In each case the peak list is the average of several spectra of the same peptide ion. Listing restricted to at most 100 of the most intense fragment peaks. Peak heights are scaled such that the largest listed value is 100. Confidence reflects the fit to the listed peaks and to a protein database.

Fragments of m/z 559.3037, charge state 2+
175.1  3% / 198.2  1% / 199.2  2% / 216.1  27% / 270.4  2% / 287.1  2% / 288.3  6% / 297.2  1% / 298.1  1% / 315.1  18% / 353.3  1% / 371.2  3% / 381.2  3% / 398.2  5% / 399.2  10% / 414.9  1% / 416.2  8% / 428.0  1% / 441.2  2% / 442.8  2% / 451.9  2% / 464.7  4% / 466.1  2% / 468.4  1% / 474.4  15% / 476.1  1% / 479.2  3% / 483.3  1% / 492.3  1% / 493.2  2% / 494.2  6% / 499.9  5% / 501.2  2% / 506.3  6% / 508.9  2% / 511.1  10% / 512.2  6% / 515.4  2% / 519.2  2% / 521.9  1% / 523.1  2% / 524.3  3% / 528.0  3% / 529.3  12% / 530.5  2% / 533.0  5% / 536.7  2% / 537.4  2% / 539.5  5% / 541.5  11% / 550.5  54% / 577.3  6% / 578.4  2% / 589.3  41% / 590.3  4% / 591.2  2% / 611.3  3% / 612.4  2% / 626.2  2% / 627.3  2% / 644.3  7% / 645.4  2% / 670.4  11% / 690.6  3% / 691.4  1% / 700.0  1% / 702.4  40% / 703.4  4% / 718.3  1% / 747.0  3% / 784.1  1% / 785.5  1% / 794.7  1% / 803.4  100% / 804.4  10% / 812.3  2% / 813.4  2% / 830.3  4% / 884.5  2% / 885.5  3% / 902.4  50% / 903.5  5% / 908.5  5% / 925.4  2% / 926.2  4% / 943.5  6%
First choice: TNVTLDWIR, 99%
Modified residues: none
Elemental formula: C50H80N14O15
Monoisotopic mass: 1116.5928 Da
Intensity explained: 72%
Bonds covered: 7 of 8
Protein match: Probable NADH-ubiquinone oxidoreductase C3A11.07, mitochondrial (SPAC3A11.07, O14121)
Position in protein: 532-540
Protein's organism: Schizosaccharomyces pombe
Peak labels:
y1+	175.1
y2+	288.3
y3+	474.4
y4+	589.3
y5+	702.4
y6+	803.4
y7+	902.4
y7++	451.9
b2+	216.1
b3+	315.1
b4+	416.2
b5+	529.3
b6+	644.3
b8+	943.5
y7-H2O+	884.5
y7-NH3+	885.5
b4-H2O+	398.2
b4-NH3+	399.2
b6-NH3+	627.3
b7-H2O+	812.3
b8-H2O+	925.4
precursor-H2O++	550.5
y4+ iso1	590.3
b6+ iso1	645.4
y5+ iso1	703.4
y6+ iso1	804.4
y7+ iso1	903.5

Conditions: Source species: Schizosaccharomyces pombe. Fragmentation mode: CID. Fragment m/z values are accurate only to about 0.5.